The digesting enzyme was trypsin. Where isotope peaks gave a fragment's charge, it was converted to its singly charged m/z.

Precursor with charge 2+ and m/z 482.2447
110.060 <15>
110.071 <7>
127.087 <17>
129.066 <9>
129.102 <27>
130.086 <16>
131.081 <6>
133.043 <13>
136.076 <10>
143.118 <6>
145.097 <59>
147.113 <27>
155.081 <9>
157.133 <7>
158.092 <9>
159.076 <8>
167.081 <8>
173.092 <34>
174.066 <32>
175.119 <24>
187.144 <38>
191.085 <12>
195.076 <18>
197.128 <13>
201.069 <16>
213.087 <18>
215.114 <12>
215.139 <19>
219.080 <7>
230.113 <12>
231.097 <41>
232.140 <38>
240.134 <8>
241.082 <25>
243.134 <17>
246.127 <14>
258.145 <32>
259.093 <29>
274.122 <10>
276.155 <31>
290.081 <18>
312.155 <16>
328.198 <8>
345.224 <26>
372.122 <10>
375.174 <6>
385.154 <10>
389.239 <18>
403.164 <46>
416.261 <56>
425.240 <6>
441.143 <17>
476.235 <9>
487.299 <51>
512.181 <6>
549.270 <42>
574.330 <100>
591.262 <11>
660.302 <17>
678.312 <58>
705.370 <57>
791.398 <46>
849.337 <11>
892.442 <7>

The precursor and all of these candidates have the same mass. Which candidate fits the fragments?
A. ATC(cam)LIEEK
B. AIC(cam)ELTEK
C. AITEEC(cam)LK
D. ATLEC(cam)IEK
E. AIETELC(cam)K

The answer is D. Matched b and y ion counts: 5 for A, 3 for B, 4 for C, 8 for D and 3 for E.

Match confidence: 99%
Assignments: y1+ +K at 147.113, y2+ +E at 276.155, y3+ +I at 389.239, y4+ +C(cam) at 549.270, y5+ +E at 678.312, y6+ +L at 791.398, y7+ +T at 892.442, b2+ +AT at 173.092, y1-H2O+ at 129.102, y1-NH3+ at 130.086, y2-H2O+ at 258.145, y5-H2O+ at 660.302, b2-H2O+ at 155.081, a2+ at 145.097, LEC(cam)-H2O internal at 385.154, LEC(cam) internal at 403.164, immonium C(cam) at 133.043